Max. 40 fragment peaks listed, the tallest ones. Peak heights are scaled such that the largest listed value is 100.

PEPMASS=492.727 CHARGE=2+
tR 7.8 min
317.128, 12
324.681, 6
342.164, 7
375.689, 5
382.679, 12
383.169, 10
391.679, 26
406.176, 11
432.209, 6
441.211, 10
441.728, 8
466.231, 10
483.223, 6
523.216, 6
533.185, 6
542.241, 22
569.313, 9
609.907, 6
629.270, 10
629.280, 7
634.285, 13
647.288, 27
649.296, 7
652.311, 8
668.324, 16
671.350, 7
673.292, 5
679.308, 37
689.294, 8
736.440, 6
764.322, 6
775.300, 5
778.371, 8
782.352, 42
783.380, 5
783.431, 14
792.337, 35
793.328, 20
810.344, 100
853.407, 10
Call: MGQKDSYVG (98%)
Mods: none
Chemical formula: C41H65N11O15S
Monoisotopic mass: 983.4382 Da
Bond coverage: 4 of 8
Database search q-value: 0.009
Residues whose order the peaks leave open: G2-Q3, K4-S6, V8-G9
Identified fragments:
810.344 b7
782.352 a7
792.337 b7-H2O
647.288 b6
542.241 b5-H2O
668.324 y6
317.128 b3
629.270 b6-H2O
853.407 y8
778.371 y7-H2O

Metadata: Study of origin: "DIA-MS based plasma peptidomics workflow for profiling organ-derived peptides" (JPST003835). Source organism: Mus musculus. The sample: material: liver; extract: endogenous peptide extract. Take into account that no protease digestion was applied to these peptides. The peptides were measured on timsTOF HT.